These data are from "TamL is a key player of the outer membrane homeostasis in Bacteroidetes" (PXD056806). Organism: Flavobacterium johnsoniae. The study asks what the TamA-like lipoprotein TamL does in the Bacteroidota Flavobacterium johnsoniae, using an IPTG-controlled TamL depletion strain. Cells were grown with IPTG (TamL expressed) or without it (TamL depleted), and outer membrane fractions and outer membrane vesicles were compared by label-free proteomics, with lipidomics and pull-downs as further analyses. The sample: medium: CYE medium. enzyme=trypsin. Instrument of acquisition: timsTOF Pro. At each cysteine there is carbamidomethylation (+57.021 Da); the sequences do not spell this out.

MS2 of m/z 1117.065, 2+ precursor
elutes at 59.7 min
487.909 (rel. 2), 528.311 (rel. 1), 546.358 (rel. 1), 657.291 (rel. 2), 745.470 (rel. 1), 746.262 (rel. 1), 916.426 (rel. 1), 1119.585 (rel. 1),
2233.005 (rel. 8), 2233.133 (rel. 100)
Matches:
- TEQDSLKNNELSEVTIIGSR | 60%
Measured neutral mass: 2232.115 Da
Peak annotations: 2233.133 parent, 528.311 y5-NH3, 745.470 y7, 916.426 b8